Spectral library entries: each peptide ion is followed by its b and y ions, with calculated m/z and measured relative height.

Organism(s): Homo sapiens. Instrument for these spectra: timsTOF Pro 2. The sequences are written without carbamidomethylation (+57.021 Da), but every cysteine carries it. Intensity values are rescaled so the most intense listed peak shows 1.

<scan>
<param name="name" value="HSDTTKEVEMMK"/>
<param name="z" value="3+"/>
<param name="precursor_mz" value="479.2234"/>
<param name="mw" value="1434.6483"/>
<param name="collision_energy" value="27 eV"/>
<mass>225.098 340.125 409.194 441.173 449.717 538.236 542.221 579.758 637.305 649.802 670.315 766.347 799.358 894.442 898.427</mass>
<intensity>0.61 0.72 0.14 0.58 1.00 0.55 0.47 0.65 0.45 0.94 0.20 0.46 0.34 0.79 0.35</intensity>
<assignment>"b2" "b3" "y3" "b4" "b8^2" "y4" "b5" "b10^2" "y5" "y11^2" "b6" "y6" "b7" "y7" "b8"</assignment>
</scan>

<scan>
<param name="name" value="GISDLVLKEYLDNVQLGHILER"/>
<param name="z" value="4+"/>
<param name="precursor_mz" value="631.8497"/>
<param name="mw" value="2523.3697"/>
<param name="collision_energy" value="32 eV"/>
<mass>373.172 419.251 483.280 667.389 703.891 724.410 785.423 837.494 913.992 965.553 1178.664 1293.691</mass>
<intensity>0.16 0.83 0.61 0.45 0.34 0.32 0.49 1.00 0.21 0.42 0.61 0.32</intensity>
<assignment>"b4" "y7^2" "y8^2" "y5" "y12^2" "y6" "y13^2" "y7" "y15^2" "y8" "y10" "y11"</assignment>
</scan>

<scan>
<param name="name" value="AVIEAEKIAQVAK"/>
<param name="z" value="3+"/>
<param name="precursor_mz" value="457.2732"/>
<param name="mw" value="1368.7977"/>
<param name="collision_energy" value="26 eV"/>
<mass>284.197 317.218 379.250 413.239 443.771 445.277 479.290 516.314 543.811 600.353 629.398 649.888 741.414 757.493 854.498 886.536 957.573 1053.594 1086.615 1199.699</mass>
<intensity>0.81 0.44 0.71 0.46 0.43 0.14 0.60 0.54 1.00 0.58 0.59 0.61 0.31 0.26 0.13 0.44 0.28 0.17 0.28 0.05</intensity>
<assignment>"b3" "y3" "y7^2" "b4" "y8^2" "y4" "y9^2" "y5" "y10^2" "y11^2" "y6" "y12^2" "b7" "y7" "b8" "y8" "y9" "b10" "y10" "y11"</assignment>
</scan>

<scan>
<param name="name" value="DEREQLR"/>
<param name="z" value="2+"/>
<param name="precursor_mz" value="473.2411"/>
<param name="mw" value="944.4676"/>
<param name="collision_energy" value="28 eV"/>
<mass>245.077 288.203 401.178 416.262 530.221 545.304 658.279 701.405 771.363</mass>
<intensity>0.10 0.18 0.05 0.35 0.25 1.00 0.85 0.04 0.17</intensity>
<assignment>"b2" "y2" "b3" "y3" "b4" "y4" "b5" "y5" "b6"</assignment>
</scan>

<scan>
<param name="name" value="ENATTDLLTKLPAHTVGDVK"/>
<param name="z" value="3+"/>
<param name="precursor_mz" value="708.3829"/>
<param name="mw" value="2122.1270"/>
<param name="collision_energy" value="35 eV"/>
<mass>244.093 246.181 361.208 416.178 418.230 462.251 517.298 518.793 582.840 618.346 632.252 633.364 689.906 745.336 746.448 755.405 803.925 803.962 826.442 854.486 858.420 905.009 923.495 939.484 940.528 997.549 1036.579 1164.674 1200.647 1265.721</mass>
<intensity>0.52 0.83 0.25 0.27 0.37 0.56 0.72 0.47 0.52 0.69 0.36 0.43 0.54 0.27 0.70 0.24 0.33 0.75 0.24 0.29 0.29 0.35 0.57 0.14 1.00 0.38 0.27 0.24 0.26 0.21</intensity>
<assignment>"b2" "y2" "y3" "b4" "y4" "y9^2" "y5" "y10^2" "y11^2" "y6" "b6" "y12^2" "y13^2" "b7" "y14^2" "y7" "b15^2" "y15^2" "y8" "y16^2" "b8" "y17^2" "y9" "b18^2" "y18^2" "y19^2" "y10" "y11" "b11" "y12"</assignment>
</scan>

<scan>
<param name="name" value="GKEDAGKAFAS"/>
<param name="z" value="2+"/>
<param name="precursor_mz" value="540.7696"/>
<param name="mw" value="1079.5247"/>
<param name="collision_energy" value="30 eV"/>
<mass>395.193 430.193 501.230 523.287 580.309 651.346 686.347 757.384 766.373 895.416 904.452 975.489</mass>
<intensity>0.41 0.66 0.62 0.59 0.24 0.80 0.59 0.84 1.00 0.83 0.37 0.62</intensity>
<assignment>"y4" "b4" "b5" "y5" "y6" "y7" "b7" "b8" "y8" "y9" "b9" "b10"</assignment>
</scan>

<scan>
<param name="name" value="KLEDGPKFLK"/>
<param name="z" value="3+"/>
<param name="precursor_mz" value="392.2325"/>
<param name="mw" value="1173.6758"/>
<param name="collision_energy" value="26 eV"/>
<mass>242.186 260.197 371.229 407.265 486.256 535.360 543.277 632.413 640.330 689.434 768.425 804.461 915.493 933.504</mass>
<intensity>0.80 0.44 0.36 0.55 0.55 0.41 0.52 0.57 1.00 0.29 0.37 0.57 0.61 0.17</intensity>
<assignment>"b2" "y2" "b3" "y3" "b4" "y4" "b5" "y5" "b6" "y6" "b7" "y7" "b8" "y8"</assignment>
</scan>

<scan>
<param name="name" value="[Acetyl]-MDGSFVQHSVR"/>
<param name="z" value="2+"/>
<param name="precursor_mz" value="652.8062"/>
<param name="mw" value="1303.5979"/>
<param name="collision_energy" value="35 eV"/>
<mass>274.187 289.085 346.107 361.219 433.139 498.278 580.207 626.337 679.276 725.405 807.334 872.474 944.393 959.506 1016.527 1031.425 1130.494 1131.554</mass>
<intensity>0.10 0.36 0.10 0.28 0.25 0.50 0.27 1.00 0.11 0.72 0.07 0.48 0.11 0.29 0.33 0.06 0.05 0.25</intensity>
<assignment>"y2" "b2" "b3" "y3" "b4" "y4" "b5" "y5" "b6" "y6" "b7" "y7" "b8" "y8" "y9" "b9" "b10" "y10"</assignment>
</scan>

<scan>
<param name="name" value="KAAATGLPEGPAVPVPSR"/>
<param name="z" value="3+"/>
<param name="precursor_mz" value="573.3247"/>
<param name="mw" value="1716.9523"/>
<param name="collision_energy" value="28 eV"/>
<mass>359.204 448.745 458.272 497.272 500.283 532.790 553.304 555.325 582.325 613.367 654.393 680.385 688.880 724.399 725.430 795.436 822.483 839.462 879.505 896.484 1008.547 1064.573 1163.642</mass>
<intensity>0.18 0.35 0.06 0.27 0.13 0.13 0.22 1.00 0.16 0.34 0.16 0.24 0.14 0.30 0.11 0.13 0.25 0.02 0.19 0.13 0.05 0.15 0.13</intensity>
<assignment>"y3" "b10^2" "y4" "b11^2" "b6" "b12^2" "y11^2" "y5" "b13^2" "b7" "y6" "b15^2" "y14^2" "y15^2" "y7" "y17^2" "y8" "b9" "y9" "b10" "y10" "b12" "b13"</assignment>
</scan>

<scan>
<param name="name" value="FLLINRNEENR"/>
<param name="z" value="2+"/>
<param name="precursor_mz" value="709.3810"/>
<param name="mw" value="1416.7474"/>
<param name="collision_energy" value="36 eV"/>
<mass>261.160 289.162 418.204 487.328 661.290 757.472 871.515 1129.600 1243.643</mass>
<intensity>1.00 0.50 0.38 0.80 0.34 0.66 0.55 0.35 0.18</intensity>
<assignment>"b2" "y2" "y3" "b4" "y5" "b6" "b7" "b9" "b10"</assignment>
</scan>

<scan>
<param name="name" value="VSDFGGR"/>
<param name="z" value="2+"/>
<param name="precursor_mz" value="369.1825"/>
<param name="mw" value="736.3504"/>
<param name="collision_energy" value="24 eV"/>
<mass>289.162 302.135 436.230 551.257 638.289</mass>
<intensity>0.17 0.09 1.00 0.43 0.83</intensity>
<assignment>"y3" "b3" "y4" "y5" "y6"</assignment>
</scan>

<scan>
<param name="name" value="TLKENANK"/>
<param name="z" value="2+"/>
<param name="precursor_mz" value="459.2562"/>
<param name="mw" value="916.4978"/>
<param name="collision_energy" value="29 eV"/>
<mass>343.234 446.236 472.277 575.278 703.373 771.400 816.457</mass>
<intensity>0.05 0.10 0.07 0.89 1.00 0.05 0.09</intensity>
<assignment>"b3" "y4" "b4" "y5" "y6" "b7" "y7"</assignment>
</scan>

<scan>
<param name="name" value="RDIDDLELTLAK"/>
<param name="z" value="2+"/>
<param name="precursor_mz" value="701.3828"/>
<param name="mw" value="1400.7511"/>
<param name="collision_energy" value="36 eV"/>
<mass>331.234 432.282 500.246 615.273 674.408 728.357 857.400 970.484 1071.532 1184.616 1255.653</mass>
<intensity>0.52 0.81 0.38 1.00 0.92 0.59 0.51 0.60 0.57 0.60 0.10</intensity>
<assignment>"y3" "y4" "b4" "b5" "y6" "b6" "b7" "b8" "b9" "b10" "b11"</assignment>
</scan>